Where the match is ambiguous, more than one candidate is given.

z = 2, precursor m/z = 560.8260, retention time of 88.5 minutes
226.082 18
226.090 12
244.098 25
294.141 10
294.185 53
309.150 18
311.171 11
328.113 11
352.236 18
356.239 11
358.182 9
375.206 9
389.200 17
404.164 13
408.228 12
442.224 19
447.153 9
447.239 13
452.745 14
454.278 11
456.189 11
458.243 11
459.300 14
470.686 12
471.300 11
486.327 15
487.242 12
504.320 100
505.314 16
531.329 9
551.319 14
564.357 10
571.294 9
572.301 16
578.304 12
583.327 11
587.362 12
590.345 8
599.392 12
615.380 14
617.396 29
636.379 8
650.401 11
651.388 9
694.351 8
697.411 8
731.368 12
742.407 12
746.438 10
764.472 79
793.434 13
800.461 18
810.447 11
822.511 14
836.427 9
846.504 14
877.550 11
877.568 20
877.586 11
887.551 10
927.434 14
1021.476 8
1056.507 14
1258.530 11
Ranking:
* ENIFLPLFK (prob. 99%)
Molecular formula: C56H85N11O13
Matched intensity: 35%
Backbone bonds with an ion: 5 of 8
Protein: AMP deaminase 3 (AMPD3, Q01432)
Residues: 494-502
Protein's organism: Homo sapiens
Observed mass: 1119.637 Da
Stretches of unproven order: E1-N2, P6-L7, F8-K9
Annotated peaks: 504.32 is y4+ | 764.47 is y6+ | 294.19 is y2+ | 617.40 is y5+ | 244.10 is b2+ | 226.08 is b2-H2O+ | 810.45 is b7-NH3+ | 877.55 is y7+ | 471.30 is int. IFLP | 375.21 is int. NIF

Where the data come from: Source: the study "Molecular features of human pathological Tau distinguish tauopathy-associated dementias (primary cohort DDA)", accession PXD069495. The sample originates from Homo sapiens. The digest was prepared with trypsin. MS instrument: timsTOF Pro.